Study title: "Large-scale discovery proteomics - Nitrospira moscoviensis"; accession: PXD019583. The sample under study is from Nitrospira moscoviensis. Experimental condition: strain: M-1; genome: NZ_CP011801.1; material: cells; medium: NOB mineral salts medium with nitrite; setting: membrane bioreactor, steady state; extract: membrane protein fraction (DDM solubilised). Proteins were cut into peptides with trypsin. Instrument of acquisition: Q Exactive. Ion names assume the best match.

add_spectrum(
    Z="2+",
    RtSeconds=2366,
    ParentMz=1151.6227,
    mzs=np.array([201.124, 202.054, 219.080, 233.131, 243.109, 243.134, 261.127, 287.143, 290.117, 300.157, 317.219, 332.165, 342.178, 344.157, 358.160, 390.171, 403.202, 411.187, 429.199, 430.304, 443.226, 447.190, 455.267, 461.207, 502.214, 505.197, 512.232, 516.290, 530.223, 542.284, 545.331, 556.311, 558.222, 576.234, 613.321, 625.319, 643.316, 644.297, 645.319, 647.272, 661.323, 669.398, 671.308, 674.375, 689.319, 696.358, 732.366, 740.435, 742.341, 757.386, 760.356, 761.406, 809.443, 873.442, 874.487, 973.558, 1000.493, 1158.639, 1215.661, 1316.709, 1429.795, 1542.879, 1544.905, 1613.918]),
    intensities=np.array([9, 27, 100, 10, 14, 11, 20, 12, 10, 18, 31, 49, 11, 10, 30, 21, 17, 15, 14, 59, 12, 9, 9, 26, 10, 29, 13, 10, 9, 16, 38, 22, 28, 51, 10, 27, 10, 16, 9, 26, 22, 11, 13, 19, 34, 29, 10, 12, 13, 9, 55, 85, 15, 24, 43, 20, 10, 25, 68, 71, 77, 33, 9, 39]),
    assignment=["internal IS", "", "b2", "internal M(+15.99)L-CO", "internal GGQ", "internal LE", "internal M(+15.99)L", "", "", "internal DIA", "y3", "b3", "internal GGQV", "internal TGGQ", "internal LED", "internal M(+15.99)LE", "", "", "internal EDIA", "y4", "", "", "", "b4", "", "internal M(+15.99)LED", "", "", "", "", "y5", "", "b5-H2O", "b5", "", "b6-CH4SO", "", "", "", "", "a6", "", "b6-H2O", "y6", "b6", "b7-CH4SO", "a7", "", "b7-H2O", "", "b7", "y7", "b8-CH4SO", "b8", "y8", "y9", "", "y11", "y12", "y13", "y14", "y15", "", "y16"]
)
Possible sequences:
1. AM(+15.99)LEDIAILTGGQVISEDLGIK: 99%
Molecular formula: C100H172N24O35S; Monoisotopic mass: 2301.2138 Da; Error: +7.4 ppm; Bond coverage: 17 of 21; Taxon: Nitrospira moscoviensis; Residues the ladder does not order: A1-M2, G12-Q13, G20-K22